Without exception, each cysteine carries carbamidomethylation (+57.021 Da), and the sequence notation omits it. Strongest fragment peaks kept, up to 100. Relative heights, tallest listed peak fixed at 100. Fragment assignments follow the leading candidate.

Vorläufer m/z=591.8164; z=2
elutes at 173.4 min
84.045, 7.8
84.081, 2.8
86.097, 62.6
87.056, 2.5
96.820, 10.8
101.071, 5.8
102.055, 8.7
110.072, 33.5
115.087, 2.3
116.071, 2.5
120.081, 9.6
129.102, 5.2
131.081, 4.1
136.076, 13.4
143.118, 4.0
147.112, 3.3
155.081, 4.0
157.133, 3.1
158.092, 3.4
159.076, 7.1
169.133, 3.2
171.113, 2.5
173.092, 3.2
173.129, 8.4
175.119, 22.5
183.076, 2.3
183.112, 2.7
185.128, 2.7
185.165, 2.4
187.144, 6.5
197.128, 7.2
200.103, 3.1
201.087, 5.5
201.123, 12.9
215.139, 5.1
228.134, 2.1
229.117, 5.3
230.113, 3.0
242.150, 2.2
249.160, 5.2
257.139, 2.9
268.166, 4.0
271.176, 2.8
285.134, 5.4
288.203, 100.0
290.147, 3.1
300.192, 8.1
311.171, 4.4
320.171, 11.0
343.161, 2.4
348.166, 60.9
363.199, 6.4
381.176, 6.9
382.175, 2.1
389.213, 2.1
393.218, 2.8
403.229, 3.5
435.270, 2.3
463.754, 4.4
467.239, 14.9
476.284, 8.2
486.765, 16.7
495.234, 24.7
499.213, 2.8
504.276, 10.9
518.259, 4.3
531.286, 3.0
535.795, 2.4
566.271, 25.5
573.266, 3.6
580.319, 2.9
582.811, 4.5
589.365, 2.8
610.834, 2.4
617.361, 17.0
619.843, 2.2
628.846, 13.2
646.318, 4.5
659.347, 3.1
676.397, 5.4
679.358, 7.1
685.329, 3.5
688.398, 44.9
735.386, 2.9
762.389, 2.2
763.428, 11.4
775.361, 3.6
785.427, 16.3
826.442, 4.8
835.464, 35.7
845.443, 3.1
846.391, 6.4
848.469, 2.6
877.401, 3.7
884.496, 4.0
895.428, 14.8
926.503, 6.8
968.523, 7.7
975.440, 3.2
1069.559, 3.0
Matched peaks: 84.045: a1 | 86.097: Imm-L/I | 101.071: Imm-Q | 110.072: Imm-H | 120.081: Imm-F | 157.133: int AL-CO | 158.092: y1-NH3 | 175.119: y1 | 183.112: a2 | 185.128: int AL | 187.144: int LT-CO | 197.128: int LT-H2O | 201.123: int DL-CO | 215.139: int LT | 229.117: int DL | 257.139: int HF-CO | 271.176: y2-NH3 | 285.134: int HF | 288.203: y2 | 320.171: a3 | 348.166: b3 | 403.229: y3 | 467.239: a4 | 486.765: y8(2+) | 495.234: b4 | 504.276: y4 | 566.271: b5 | 582.811: precursor-H2O(2+) | 617.361: y5 | 679.358: b6 | 688.398: y6 | 762.389: b7-H2O | 835.464: y7 | 895.428: b8
What it could be:
#1 (pyro)-QVHFALTDLR (99%)
Modifications: cyclisation to pyroglutamate on the N-terminus
Precursor mass error: -0.9 ppm
Share of listed intensity explained: 66%
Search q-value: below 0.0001
Residues whose order the peaks leave open: Q1-V2

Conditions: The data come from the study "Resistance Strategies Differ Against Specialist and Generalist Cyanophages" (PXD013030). Sample conditions: organism: Synechococcus; treatment: uninfected. Proteolysis: trypsin. Note that the data were acquired on Q Exactive with HCD fragmentation.